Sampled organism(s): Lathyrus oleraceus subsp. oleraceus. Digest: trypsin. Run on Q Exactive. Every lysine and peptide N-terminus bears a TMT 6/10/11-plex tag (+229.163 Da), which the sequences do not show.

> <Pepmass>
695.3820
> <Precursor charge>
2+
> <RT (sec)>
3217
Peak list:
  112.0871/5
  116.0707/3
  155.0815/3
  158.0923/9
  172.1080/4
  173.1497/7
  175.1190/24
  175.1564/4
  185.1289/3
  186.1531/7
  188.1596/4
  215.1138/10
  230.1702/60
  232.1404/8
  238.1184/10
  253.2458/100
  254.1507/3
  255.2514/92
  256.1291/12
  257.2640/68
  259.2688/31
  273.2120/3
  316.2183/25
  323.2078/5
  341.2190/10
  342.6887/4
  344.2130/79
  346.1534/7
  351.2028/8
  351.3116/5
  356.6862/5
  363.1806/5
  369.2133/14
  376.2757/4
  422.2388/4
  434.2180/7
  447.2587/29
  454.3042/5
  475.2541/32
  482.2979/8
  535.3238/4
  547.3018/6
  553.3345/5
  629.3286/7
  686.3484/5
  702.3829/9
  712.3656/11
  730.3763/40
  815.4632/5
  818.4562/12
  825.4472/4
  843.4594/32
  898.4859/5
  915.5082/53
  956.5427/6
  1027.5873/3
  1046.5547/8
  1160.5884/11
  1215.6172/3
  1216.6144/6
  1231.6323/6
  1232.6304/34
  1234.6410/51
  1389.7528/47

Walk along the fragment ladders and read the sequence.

For precursor m/z 695.3820 and charge 2+: neutral mass 1388.749 Da.

y ladder (C-terminus first), start = water + proton (19.018):
y1 175.1190: +156.1012 = R
y2 232.1404: +57.0214 = G
y3 363.1806: +131.0402 = M
y4 434.2180: +71.0374 = A
y5 547.3018: +113.0838 = L/I
y? 818.4562: +271.1544 = an unassigned stretch
y? 915.5082: +97.0520 = P
y? 1046.5547: +131.0465 = M
How far from the last y ion to MH+? 343.20 = N with the terminal +229.16

b ions in order from the N-terminus, measured from a proton (1.007):
b1 344.2130: +343.2057 = N with the terminal +229.16
b2 475.2541: +131.0411 = M
b4 629.3286: +154.0745 = tentatively G + P, order unknown
b5 730.3763: +101.0477 = T
b6 843.4594: +113.0831 = L/I
b7 956.5427: +113.0833 = L/I
b8 1027.5873: +71.0446 = A
Step from the final b ion to the whole peptide (MH+ - H2O): 344.16 = an unassigned stretch

Given the precursor mass, the b ion at 629.3286 and the y ion at 818.4562 break bonds that are 57.02 apart: G

The matched sequence, NMPGTIIAMGR, has a theoretical mass of 1388.747 Da. These steps cannot tell L from I.

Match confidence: very strong, 99%
Peaks accounted for:
112.0871 imm. R-NH3
158.0923 y1-NH3
175.1190 y1
215.1138 y2-NH3
230.1702 whole tag
232.1404 y2
238.1184 internal PGT-H2O
256.1291 internal PGT
316.2183 a1
344.2130 b1
346.1534 y3-NH3
363.1806 y3
369.2133 internal PGTI
434.2180 y4
447.2587 a2
475.2541 b2
482.2979 internal PGTII
547.3018 y5
553.3345 internal PGTIIA
629.3286 b4
702.3829 a5
712.3656 b5-H2O
730.3763 b5
815.4632 a6
818.4562 y8
825.4472 b6-H2O
843.4594 b6
898.4859 y9-NH3
915.5082 y9
956.5427 b7
1027.5873 b8
1046.5547 y10
1389.7528 parent